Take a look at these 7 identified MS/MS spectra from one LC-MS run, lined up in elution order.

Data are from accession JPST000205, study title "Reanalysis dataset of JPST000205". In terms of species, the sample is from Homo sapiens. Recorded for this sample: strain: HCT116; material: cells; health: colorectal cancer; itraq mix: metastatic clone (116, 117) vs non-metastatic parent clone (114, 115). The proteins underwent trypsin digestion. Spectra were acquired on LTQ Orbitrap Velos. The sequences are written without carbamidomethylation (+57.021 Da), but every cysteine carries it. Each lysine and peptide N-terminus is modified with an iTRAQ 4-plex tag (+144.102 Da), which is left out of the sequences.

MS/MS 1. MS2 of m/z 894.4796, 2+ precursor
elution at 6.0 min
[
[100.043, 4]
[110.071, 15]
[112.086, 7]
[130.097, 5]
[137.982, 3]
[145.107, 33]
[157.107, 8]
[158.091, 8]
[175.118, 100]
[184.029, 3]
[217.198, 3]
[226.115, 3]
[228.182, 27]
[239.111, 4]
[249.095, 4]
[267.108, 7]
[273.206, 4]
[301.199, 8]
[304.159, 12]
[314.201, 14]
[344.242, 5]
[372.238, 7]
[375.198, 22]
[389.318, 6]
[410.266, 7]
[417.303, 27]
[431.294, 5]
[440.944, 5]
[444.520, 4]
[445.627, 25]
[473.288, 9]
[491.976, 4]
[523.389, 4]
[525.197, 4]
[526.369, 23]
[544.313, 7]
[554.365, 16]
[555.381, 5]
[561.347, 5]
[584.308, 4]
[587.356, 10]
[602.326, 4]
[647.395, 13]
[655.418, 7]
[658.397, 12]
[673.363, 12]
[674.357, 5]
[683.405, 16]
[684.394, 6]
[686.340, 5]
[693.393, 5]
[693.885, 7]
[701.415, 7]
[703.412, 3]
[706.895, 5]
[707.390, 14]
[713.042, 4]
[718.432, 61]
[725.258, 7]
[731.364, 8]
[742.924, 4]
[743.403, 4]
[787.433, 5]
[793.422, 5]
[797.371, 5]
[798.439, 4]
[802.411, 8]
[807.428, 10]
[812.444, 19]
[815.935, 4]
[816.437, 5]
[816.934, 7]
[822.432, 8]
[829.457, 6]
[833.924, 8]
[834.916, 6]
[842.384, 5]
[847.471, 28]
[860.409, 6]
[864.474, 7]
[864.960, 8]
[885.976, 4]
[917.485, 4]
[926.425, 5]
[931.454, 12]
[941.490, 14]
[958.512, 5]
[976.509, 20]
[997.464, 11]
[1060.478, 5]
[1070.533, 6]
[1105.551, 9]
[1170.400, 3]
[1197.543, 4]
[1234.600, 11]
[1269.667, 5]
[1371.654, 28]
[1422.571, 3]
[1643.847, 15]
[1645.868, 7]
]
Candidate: KHEEEEAKAER
Probability correct: 99%
Share of listed intensity explained: 56% | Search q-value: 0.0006 | Source protein: Proteasome subunit alpha type-4 (PSMA4, P25789) | Position in protein: 239-249
Fragment ions: y1 = 175.118 | y5 = 718.432 | whole tag = 145.107 | y10 = 1371.654 | y6 = 847.471 | b1 = 417.303 | a2 = 526.369 | y3 = 375.198 | y7 = 976.509 | b4 = 812.444 | b2 = 554.365 | b3 = 683.405 | immonium H = 110.071 | b5 = 941.490 | b8++ = 707.390 | y4 = 647.395 | y2 = 304.159 | y9 = 1234.600 | b10++ = 807.428 | y8 = 1105.551 | y1-NH3 = 158.091 | y1-H2O = 157.107 | internal-HE = 267.108 | a3 = 655.418 | immonium R-NH3 = 112.086 | b6 = 1070.533 | y6-H2O = 829.457 | y10++ = 686.340 | internal-AK = 344.242 | y7-H2O = 958.512 | internal-EEAK = 602.326 | precursor-NH3++ = 885.976 | internal-HE-H2O = 249.095 | internal-HE-CO = 239.111

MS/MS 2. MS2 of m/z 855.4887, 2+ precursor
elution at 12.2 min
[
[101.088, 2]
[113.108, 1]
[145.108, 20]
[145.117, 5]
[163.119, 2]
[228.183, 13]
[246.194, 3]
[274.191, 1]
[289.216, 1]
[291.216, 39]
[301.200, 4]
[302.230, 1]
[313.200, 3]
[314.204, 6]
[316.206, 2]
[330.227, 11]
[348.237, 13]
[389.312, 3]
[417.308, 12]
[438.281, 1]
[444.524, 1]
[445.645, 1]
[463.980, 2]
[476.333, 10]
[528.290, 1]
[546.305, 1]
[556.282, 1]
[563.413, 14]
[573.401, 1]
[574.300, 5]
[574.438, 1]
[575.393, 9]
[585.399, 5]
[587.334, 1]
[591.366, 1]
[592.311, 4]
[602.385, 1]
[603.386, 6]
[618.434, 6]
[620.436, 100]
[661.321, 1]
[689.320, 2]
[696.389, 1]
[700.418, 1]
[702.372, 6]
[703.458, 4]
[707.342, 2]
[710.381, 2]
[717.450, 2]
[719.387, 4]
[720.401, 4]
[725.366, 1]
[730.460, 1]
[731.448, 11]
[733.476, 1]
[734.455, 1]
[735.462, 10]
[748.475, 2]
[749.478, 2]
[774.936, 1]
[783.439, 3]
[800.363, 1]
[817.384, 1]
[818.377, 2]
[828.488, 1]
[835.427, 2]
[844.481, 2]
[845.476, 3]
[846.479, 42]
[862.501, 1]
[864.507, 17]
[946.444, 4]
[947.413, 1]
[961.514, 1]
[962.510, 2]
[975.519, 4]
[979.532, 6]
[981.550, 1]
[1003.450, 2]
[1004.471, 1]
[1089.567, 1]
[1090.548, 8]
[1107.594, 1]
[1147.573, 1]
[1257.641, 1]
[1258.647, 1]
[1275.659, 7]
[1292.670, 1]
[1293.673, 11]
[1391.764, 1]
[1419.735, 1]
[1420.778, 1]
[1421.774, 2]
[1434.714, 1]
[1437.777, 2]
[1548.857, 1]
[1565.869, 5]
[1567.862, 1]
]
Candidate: KWQDEDGKK
Probability correct: 99%
Share of listed intensity explained: 63% | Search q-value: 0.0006 | Source protein: Large ribosomal subunit protein uL3 (RPL3, P39023) | Position in protein: 136-144
Fragment ions: y3 = 620.436 | b4 = 846.479 | y1 = 291.216 | y5 = 864.507 | y2 = 563.413 | b1 = 417.308 | y8 = 1293.673 | internal-GK = 330.227 | b3 = 731.448 | y4 = 735.462 | a2 = 575.393 | b6 = 1090.548 | y8-H2O = 1275.659 | y6 = 979.532 | b2 = 603.386 | internal-EDGK = 574.300 | a3 = 703.458 | b5 = 975.519 | a1 = 389.312 | y6-NH3 = 962.510 | y4-H2O = 717.450 | b8++ = 710.381 | y6-H2O = 961.514 | internal-GK-CO = 302.230 | b7 = 1147.573 | y7 = 1107.594 | y1-NH3 = 274.191

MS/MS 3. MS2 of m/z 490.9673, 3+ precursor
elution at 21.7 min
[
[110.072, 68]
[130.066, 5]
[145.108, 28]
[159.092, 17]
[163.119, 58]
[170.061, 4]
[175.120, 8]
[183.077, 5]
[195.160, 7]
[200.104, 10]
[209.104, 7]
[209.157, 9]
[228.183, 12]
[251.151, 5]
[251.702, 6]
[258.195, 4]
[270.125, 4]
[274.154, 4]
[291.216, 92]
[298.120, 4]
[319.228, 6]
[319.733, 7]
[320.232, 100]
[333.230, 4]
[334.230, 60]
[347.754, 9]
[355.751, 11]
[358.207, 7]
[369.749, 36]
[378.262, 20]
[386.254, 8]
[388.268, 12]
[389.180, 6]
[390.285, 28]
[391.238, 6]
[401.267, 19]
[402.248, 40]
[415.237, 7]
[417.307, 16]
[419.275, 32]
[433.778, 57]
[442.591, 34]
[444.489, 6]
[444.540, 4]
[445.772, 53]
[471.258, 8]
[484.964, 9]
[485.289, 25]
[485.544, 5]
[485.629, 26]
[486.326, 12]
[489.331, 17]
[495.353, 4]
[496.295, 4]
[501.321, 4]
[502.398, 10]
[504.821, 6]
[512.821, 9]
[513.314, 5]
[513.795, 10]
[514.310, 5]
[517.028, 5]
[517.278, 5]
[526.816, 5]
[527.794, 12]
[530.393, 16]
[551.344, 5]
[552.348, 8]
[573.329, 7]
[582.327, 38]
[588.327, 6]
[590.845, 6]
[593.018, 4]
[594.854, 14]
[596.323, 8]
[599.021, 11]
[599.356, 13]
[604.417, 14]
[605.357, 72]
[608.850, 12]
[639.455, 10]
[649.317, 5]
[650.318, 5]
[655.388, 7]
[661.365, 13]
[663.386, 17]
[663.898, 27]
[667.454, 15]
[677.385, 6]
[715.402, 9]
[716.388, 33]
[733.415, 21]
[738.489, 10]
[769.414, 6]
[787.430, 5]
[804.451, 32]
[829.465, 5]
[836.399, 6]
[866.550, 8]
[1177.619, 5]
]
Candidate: KIHAQWQK
Probability correct: 99%
Share of listed intensity explained: 48% | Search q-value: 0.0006 | Source protein: Hydroxymethylglutaryl-CoA synthase, cytoplasmic (HMGCS1, Q01581) | Position in protein: 239-246
Fragment ions: y1 = 291.216 | y3 = 605.357 | immonium H = 110.072 | b3++ = 334.230 | b5++ = 433.778 | y2-NH3 = 402.248 | b4++ = 369.749 | y4-NH3 = 716.388 | y5 = 804.451 | y2 = 419.275 | whole tag = 145.108 | y4 = 733.415 | y2-H2O = 401.267 | immonium W = 159.092 | b2 = 530.393 | b1 = 417.307 | b3 = 667.454 | b4 = 738.489 | a2 = 502.398 | a3 = 639.455 | internal-AQ = 200.104 | precursor-H2O+++ = 484.964 | y4-H2O = 715.402 | b1++ = 209.157 | y6++ = 471.258 | b5 = 866.550 | internal-HA = 209.104 | b7++ = 590.845 | y3-NH3 = 588.327 | b6++ = 526.816 | y5-NH3 = 787.430 | internal-IH = 251.151

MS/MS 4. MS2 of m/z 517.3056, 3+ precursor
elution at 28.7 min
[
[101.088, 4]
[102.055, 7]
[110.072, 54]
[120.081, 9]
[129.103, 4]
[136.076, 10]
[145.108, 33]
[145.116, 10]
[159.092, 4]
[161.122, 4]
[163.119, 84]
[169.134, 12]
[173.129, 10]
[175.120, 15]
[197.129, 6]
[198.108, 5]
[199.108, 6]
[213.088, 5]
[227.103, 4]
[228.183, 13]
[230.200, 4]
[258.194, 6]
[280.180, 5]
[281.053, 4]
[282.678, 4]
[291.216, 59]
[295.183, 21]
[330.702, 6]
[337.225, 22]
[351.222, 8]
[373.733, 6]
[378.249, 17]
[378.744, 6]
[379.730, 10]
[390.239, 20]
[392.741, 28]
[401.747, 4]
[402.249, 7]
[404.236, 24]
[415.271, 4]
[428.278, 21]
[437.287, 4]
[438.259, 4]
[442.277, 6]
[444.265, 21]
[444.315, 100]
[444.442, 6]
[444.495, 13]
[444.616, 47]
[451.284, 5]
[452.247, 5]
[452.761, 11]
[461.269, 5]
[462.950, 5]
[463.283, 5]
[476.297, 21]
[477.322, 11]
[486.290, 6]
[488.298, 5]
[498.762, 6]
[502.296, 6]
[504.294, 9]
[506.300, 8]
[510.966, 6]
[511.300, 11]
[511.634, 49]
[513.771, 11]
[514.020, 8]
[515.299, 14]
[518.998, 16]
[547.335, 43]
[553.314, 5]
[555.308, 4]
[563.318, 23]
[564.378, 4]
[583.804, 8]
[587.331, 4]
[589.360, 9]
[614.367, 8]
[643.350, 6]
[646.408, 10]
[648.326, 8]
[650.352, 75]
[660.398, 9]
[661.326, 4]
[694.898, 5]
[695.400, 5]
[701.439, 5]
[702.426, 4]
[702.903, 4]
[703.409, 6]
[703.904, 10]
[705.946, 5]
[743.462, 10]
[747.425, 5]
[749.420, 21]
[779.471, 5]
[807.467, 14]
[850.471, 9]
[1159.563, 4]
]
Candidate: GKDAFPVAGQK
Probability correct: 99%
Share of listed intensity explained: 24% | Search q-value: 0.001 | Source protein: UV excision repair protein RAD23 homolog B (RAD23B, P54727) | Position in protein: 35-45
Fragment ions: y1 = 291.216 | precursor-NH3+++ = 511.634 | y4 = 547.335 | b5++ = 404.236 | y3 = 476.297 | b3++ = 295.183 | b5 = 807.467 | b6++ = 452.761 | precursor-H2O+++ = 511.300 | y6 = 743.462 | y5 = 646.408 | b4 = 660.398 | immonium F = 120.081 | b3 = 589.360 | y2-NH3 = 402.249 | b4++ = 330.702 | b7++ = 502.296 | a5 = 779.471

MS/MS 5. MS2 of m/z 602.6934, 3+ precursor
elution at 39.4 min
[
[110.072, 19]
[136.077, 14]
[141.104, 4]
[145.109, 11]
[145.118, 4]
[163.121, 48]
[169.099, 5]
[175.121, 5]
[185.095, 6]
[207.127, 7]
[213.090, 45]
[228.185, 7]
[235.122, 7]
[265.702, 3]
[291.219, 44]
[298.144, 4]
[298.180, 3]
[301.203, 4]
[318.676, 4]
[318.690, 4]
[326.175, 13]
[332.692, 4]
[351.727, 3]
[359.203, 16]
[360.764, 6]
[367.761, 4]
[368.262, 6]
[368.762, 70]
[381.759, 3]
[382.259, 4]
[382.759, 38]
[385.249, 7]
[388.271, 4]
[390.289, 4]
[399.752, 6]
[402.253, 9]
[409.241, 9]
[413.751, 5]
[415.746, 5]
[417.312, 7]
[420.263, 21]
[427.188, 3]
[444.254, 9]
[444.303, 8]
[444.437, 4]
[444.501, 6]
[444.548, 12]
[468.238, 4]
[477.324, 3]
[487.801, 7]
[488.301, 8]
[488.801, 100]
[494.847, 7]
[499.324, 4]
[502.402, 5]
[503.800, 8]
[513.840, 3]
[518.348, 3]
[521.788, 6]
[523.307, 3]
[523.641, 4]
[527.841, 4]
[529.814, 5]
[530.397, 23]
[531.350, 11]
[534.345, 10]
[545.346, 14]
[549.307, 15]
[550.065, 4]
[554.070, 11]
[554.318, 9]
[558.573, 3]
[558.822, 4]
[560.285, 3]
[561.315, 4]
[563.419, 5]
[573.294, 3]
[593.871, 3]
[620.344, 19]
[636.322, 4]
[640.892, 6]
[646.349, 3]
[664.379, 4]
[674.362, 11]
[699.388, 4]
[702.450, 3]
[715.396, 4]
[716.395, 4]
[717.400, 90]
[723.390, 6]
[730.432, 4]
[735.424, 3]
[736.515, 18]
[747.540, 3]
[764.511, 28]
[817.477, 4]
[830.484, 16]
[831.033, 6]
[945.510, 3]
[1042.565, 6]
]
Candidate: KLPHPDLPAEEK
Probability correct: 90%
Share of listed intensity explained: 56% | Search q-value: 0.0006 | Source protein: Ubiquitin carboxyl-terminal hydrolase 39 (USP39, Q53GS9) | Position in protein: 359-370
Fragment ions: b6++ = 488.801 | y5 = 717.400 | internal-PD = 213.090 | y1 = 291.219 | b4++ = 382.759 | b4 = 764.511 | b2 = 530.397 | y2 = 420.263 | y4 = 620.344 | immonium H = 110.072 | a4 = 736.515 | y6 = 830.484 | y5++ = 359.203 | y3 = 549.307 | b7++ = 545.346 | internal-PDL = 326.175 | y2-H2O = 402.253 | b1 = 417.312 | internal-PH = 235.122 | internal-PH-CO = 207.127 | y8++ = 521.788 | internal-PD-CO = 185.095 | y8 = 1042.565 | internal-PA = 169.099 | y6++ = 415.746 | a2 = 502.402 | internal-PA-CO = 141.104 | y5-H2O = 699.388 | internal-PAE = 298.144 | b2++ = 265.702 | y7 = 945.510 | b8++ = 593.871 | internal-PAEE = 427.188

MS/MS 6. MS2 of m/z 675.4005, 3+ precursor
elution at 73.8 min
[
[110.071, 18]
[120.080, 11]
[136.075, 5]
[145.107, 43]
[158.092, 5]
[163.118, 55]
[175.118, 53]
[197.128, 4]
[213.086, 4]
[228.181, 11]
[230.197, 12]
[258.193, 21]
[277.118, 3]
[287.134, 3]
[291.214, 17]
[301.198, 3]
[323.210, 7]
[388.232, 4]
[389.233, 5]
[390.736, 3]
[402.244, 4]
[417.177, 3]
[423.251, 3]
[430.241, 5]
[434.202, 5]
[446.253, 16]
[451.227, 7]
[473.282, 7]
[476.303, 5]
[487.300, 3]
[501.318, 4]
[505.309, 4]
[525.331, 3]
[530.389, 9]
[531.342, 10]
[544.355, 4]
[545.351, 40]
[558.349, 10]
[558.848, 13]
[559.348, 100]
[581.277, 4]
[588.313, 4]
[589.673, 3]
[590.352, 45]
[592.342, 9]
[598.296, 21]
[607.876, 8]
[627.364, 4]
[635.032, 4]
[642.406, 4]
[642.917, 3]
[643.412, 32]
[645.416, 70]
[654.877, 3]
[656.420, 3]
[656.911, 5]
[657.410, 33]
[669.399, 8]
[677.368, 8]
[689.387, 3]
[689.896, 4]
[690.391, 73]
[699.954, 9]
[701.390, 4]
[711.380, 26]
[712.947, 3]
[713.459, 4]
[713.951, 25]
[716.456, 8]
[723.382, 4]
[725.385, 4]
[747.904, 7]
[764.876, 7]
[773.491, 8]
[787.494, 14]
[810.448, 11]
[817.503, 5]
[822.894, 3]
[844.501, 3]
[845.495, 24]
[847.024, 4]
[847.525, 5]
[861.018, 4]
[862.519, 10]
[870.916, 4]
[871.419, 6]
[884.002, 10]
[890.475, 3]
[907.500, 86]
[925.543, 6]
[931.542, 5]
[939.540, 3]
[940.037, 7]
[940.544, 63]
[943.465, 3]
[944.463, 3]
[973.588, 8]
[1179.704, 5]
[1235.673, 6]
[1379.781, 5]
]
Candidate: LKDAEKPVLFFER
Probability correct: 99%
Share of listed intensity explained: 61% | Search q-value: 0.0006 | Source protein: Deoxycytidine kinase (DCK, P27707) | Position in protein: 116-128
Fragment ions: b6++ = 559.348 | y7 = 907.500 | y10++ = 690.391 | b3 = 645.416 | y1 = 175.118 | y8++ = 590.352 | whole tag = 145.107 | b8++ = 657.410 | y5 = 711.380 | b9++ = 713.951 | b5 = 845.495 | y4 = 598.296 | b1 = 258.193 | a1 = 230.197 | immonium F = 120.080 | y6 = 810.448 | y12++ = 884.002 | b2 = 530.389 | b7++ = 607.876 | precursor-H2O+++ = 669.399 | b4 = 716.456 | internal-AEK = 473.282 | b3++ = 323.210 | y11++ = 747.904 | y3 = 451.227 | b12++ = 925.543 | y3-NH3 = 434.202 | a5 = 817.503 | y10 = 1379.781 | y8 = 1179.704 | y1-NH3 = 158.092 | internal-PV = 197.128 | b11++ = 861.018 | internal-KDAE = 588.313 | internal-EK = 402.244 | internal-KD = 388.232 | y7-NH3 = 890.475 | y9++ = 654.877 | y12+++ = 589.673 | y2-NH3 = 287.134 | b5++ = 423.251 | internal-FE = 277.118

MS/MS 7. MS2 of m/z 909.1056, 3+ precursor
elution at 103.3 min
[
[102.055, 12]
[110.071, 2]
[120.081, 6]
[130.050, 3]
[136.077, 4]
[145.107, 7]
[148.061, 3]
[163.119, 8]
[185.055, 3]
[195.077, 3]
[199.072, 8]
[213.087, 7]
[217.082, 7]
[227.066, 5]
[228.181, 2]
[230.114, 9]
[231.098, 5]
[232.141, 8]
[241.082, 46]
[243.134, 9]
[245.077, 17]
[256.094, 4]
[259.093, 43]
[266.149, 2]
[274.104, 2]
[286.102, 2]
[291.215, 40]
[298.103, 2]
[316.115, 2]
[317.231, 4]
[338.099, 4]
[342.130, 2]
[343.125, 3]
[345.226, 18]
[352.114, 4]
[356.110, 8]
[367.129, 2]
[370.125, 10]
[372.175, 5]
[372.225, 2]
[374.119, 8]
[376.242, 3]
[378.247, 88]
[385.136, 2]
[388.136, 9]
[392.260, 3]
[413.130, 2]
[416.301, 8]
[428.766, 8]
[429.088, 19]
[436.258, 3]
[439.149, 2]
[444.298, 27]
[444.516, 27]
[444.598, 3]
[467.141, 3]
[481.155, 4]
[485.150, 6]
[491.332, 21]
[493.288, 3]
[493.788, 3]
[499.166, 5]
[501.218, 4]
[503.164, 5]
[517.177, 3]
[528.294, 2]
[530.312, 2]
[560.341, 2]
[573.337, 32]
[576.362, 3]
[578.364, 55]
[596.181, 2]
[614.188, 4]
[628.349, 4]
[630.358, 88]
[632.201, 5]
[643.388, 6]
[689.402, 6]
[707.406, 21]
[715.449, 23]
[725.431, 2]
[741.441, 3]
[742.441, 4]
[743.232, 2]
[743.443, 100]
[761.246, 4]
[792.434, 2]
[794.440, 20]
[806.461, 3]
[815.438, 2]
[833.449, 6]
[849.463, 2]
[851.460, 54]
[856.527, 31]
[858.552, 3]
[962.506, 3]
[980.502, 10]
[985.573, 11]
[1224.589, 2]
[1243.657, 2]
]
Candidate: SIVEGIIEEEEEDEEGSESISK
Probability correct: 99%
Share of listed intensity explained: 79% | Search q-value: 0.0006 | Source protein: Protein phosphatase methylesterase 1 (PPME1, Q9Y570) | Position in protein: 249-270
Fragment ions: b6 = 743.443 | y2 = 378.247 | b5 = 630.358 | y4 = 578.364 | y7 = 851.460 | internal-EE-H2O = 241.082 | internal-EE = 259.093 | y1 = 291.215 | b4 = 573.337 | b7 = 856.527 | b3 = 444.298 | a6 = 715.449 | y5 = 707.406 | y3 = 491.332 | y6 = 794.440 | b2 = 345.226 | internal-ED = 245.077 | immonium E = 102.055 | b8 = 985.573 | internal-EEE-H2O = 370.125 | y8 = 980.502 | internal-IE = 243.134 | internal-EEE = 388.136 | internal-EED = 374.119 | b1 = 232.141 | internal-EED-H2O = 356.110 | a3 = 416.301 | internal-SE-H2O = 199.072 | internal-SE = 217.082 | y7-H2O = 833.449 | y5-H2O = 689.402 | internal-ED-H2O = 227.066 | internal-EEED = 503.164 | internal-IEE = 372.175 | internal-EE-CO = 231.098 | internal-IEEE = 501.218 | internal-EGS-H2O = 256.094 | a2 = 317.231 | internal-EEEE = 517.177 | b6-H2O = 725.431 | b10 = 1243.657 | internal-EGS = 274.104 | internal-EEG-H2O = 298.103 | internal-EEG = 316.115